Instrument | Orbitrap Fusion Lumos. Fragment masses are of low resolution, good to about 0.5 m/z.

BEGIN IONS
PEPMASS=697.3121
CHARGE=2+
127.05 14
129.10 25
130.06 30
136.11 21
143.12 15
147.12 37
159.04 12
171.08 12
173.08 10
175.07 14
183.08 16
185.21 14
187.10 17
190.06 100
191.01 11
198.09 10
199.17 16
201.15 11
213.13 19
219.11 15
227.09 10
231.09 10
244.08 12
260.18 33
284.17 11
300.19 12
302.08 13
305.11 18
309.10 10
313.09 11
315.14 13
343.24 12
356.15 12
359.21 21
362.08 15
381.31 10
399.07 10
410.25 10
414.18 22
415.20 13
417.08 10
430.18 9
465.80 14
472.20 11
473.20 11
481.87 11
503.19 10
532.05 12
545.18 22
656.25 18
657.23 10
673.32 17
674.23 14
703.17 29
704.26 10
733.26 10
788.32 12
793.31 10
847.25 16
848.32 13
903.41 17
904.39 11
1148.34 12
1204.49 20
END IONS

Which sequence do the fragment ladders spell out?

The precursor's neutral mass is 1392.610 Da, given m/z 697.3121 and charge 2+.

y series, C-terminal residue first, counted from water plus a proton (19.018):
y1 147.12: +128.10 = K/Q
y2 260.18: +113.06 = L/I
y3 359.21: +99.03 = V
y4 472.20: +112.99 = L/I
y6 673.32: +201.12 = possibly N + S (order not shown)
y7 788.32: +115.00 = D
y8 903.41: +115.09 = D
y 1204.49: +301.08 = possibly D + W (order not shown)
Subtract the last y ion from the whole peptide (MH+): 189.13 = residues not identified by this step

Beginning at a proton (1.007), read the b ions from the N-terminus:
b 190.06: +189.05 = residues not identified by this step
b 305.11: +115.05 = D
b 362.08: +56.97 = G

From b 362.08, y 903.41 and the neutral mass: 129.13 = E

Reading, N- to C-terminus: <189.05>DGEDD<201.12>LVL(K/Q) (unresolved stretches are given as masses). Leu and Ile weigh the same, so both are written L.

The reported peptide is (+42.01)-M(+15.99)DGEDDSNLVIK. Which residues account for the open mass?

189.05: (+42.01)-M(+15.99), 189.046 by calculation
201.12: SN, 201.075 by calculation
The whole peptide comes to 1392.608 Da, against 1392.610 measured.

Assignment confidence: 0.99
Identified fragments:
y1-18	129.10
y1-17	130.06
y1	147.12
b1	190.06
y2	260.18
b2	305.11
y3	359.21
b3	362.08
y4	472.20
y6	673.32
b6-18	703.17
b6-18 iso1	704.26
y7	788.32
y8	903.41
y8 iso1	904.39
y11	1204.49